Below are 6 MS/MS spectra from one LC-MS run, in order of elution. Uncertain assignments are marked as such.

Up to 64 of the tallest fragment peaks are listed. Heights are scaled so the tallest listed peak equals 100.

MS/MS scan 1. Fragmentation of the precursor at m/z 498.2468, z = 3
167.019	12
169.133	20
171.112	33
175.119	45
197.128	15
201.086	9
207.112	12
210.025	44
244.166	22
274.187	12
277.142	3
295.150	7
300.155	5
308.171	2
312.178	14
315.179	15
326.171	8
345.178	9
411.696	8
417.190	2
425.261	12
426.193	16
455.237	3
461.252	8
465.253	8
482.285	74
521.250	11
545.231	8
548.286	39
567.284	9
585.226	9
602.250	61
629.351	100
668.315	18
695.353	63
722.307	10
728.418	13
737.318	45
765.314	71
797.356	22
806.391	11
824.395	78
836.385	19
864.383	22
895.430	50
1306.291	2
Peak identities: y1 +R = 175.119, y2 +H = 312.178, y3 +L = 425.261, y4 +G = 482.285, y5 +F = 629.351, y5^2 = 315.179, y6 +V = 728.418, b4 = 545.231, b5 +G = 602.250, b6 +Y = 765.314, b7 +V = 864.383, y2-17 = 295.150, y4-17 = 465.253, b5-17 = 585.226, a6 = 737.318, a7 = 836.385, internal GL = 171.112, internal GLH = 308.171, internal FGLH = 455.237
Top hit: [Carbamyl]-DRTEGYVFGLHR
P(correct): 0.45
Neutral mass: 1491.719 Da

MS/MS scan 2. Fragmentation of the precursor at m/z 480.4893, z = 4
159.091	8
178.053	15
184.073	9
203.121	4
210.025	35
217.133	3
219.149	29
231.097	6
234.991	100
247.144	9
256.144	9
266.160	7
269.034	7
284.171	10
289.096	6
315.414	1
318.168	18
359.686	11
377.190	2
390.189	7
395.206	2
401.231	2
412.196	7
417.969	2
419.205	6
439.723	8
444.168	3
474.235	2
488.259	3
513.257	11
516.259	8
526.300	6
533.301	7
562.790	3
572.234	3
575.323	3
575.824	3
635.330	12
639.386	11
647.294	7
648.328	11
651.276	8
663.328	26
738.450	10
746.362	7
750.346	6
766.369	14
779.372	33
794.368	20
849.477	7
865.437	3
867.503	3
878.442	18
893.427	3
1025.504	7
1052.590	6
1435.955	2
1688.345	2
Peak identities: y4 = 533.301, y5 +D = 648.328, y6 +M = 779.372, y6^2 = 390.189, y7 +V = 878.442, y7^2 = 439.723, y8 +F = 1025.504, y8^2 = 513.257, y9^2 +V = 562.790, b3 +FDR = 419.205, b4 +P = 516.259, b5 +F = 663.328, b6 +M = 794.368, b7 +V = 893.427, a4 = 488.259, a5 = 635.330, a6 = 766.369, a7 = 865.437, internal RPF = 401.231
Top hit: FDRPFMVFVMDRETK with an M+1 precursor
P(correct): 0.99
Elemental formula: C87H132N22O23S2 | Calculated mass: 1916.9277 Da | Neutral mass: 1917.928 Da (M+1 peak)

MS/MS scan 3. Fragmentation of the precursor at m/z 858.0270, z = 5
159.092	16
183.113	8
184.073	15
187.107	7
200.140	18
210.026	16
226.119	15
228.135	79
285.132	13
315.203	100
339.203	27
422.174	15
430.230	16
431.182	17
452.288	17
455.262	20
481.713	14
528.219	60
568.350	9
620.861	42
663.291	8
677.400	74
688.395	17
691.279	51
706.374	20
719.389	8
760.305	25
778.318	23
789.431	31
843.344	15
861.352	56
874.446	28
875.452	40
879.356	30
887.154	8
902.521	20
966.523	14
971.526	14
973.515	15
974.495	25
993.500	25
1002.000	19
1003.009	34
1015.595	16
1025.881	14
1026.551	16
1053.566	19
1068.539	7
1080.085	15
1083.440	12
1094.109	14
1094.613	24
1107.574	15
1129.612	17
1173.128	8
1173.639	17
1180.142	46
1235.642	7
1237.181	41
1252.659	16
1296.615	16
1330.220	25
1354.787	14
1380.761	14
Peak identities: y3 +PAK = 315.203, y4 +D = 430.230, y6 +YI = 706.374, y8 +FI = 966.523, y9 +S = 1053.566, y11 +AQ = 1252.659, y12 +K = 1380.761, y13^2 +G = 719.389, y19^2 = 1094.109, y20^2 +A = 1129.612, y21^2 +T = 1180.142, b2 +HF = 285.132, b5 +DGA = 528.219, b6 +Y = 691.279, b7 +S = 778.318, b8 +T = 879.356, b10 +FG = 1083.440, y2-18 = 200.140, y11-17 = 1235.642, b7-18 = 760.305, b8-18 = 861.352, b8-18^2 = 431.182, a6 = 663.291, W immonium = 159.092, y19^2 iso1 = 1094.613
Top hit: HFDGAYSTFGQGSGNTWLTAFVLRSFGKAQSFIYIDPAK with an M+1 precursor
P(correct): 0.35
Other candidates: HFDGAYSTFGQGSGN[Deamidated]TWLTAFVLRSFGKAQSFIYIDPAK (0.30); HFDGAYSTFGQ[Deamidated]GSGNTWLTAFVLRSFGKAQSFIYIDPAK (0.05); HFDGAYSTFGQGSGNTWLTAFVLR[Deamidated]SFGKAQSFIYIDPAK (0.05)
Neutral mass: 4285.099 Da (M+1 peak)

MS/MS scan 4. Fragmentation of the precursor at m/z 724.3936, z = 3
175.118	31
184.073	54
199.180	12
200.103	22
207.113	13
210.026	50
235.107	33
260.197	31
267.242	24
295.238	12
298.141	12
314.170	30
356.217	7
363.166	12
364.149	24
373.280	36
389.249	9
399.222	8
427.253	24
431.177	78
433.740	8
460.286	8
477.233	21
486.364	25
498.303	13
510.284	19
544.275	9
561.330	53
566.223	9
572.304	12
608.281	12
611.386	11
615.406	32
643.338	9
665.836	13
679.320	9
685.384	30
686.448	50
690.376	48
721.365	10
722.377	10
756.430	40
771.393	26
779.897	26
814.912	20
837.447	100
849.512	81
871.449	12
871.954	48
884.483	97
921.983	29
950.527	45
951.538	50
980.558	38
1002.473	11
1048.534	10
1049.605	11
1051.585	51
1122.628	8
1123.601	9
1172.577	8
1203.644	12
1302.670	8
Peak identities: y2 +LK = 260.197, y3 +L = 373.280, y4 +I = 486.364, y5 +E = 615.406, y6 +A = 686.448, y7 +Y = 849.512, y8 +M = 980.558, y9 +A = 1051.585, y10 +A = 1122.628, y11^2 +Y = 643.338, b6 = 572.304, b7 +I = 685.384, b8 +A = 756.430, b9 +Q = 884.483, b9-18^2 = 433.740, b12-17 = 1172.577, b13-18 = 1302.670, internal AEI = 314.170, internal EIL = 356.217, internal AQY = 363.166, internal YAE = 364.149, internal AEIL = 427.253, internal YAEI = 477.233
Top hit: GSELKGIAQYAAMYAEILLK with an M+2 precursor
P(correct): 0.99
Elemental formula: C99H161N23O29S | Calculated mass: 2168.1551 Da | Neutral mass: 2170.159 Da (M+2 peak)

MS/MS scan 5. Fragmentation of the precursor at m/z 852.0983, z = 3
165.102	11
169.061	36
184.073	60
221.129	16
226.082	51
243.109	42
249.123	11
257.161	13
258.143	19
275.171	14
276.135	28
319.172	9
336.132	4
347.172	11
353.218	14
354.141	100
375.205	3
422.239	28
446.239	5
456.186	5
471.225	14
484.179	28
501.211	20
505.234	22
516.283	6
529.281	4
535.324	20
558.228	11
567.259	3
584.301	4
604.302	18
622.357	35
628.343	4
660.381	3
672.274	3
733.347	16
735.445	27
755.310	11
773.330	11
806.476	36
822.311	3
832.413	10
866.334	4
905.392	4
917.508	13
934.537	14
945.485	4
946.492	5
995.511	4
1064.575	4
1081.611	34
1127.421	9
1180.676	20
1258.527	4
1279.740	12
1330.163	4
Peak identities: y2 +QK = 275.171, y3 +F = 422.239, y4 +L = 535.324, y5 +S = 622.357, y6 +L = 735.445, y7 +A = 806.476, y8 +Q = 934.537, y9 +F = 1081.611, y10 +V = 1180.676, y11 +V = 1279.740, b2 +AN[Ammonia-loss] = 169.061, b3 +G = 226.082, b4 +Q = 354.141, b5 +F = 501.211, b6 +G = 558.228, b7 +N = 672.274, y2-18 = 257.161, y2-17 = 258.143, y8-17 = 917.508, y9-17 = 1064.575, b4-18 = 336.132, b5-17 = 484.179, b8-18 = 755.310, b12-17 = 1258.527, internal QF = 276.135, internal FQA = 347.172, internal VFQ = 375.205, internal VFQA = 446.239
Top hit: AN[Ammonia-loss]GQFGNTQC[Carbamidomethyl]TIVVFQALSLFQK
P(correct): 0.65
Other candidates: ANGQ[Ammonia-loss]FGNTQC[Carbamidomethyl]TIVVFQALSLFQK (0.05)
Too few site-determining ions to place the modification firmly.
Neutral mass: 2553.273 Da

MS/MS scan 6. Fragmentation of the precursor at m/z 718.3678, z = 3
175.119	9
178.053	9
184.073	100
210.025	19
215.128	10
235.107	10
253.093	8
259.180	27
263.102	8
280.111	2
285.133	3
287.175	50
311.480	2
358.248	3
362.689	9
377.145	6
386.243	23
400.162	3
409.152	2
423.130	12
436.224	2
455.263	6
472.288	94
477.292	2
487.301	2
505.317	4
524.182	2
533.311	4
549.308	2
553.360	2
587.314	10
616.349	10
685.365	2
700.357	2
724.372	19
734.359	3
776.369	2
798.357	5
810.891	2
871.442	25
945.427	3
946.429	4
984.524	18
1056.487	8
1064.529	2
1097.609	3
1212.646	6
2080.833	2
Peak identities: y1 +R = 175.119, b6 = 587.314, b7 +H = 724.372, b7^2 = 362.689, b9 +IF = 984.524, b11 +EV = 1212.646
Top hit: LSDLTGHIFEVESESFALR with an M+3 precursor
P(correct): 0.50
Neutral mass: 2152.082 Da (M+3 peak)

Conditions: organism=Salmo salar. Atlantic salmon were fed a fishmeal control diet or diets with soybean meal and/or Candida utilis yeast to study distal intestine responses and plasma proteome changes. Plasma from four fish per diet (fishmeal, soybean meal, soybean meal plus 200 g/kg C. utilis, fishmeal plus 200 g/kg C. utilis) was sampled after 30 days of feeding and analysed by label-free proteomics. Sample details: material: blood plasma. Proteins were subjected to digestion with trypsin. The data come from Q Exactive.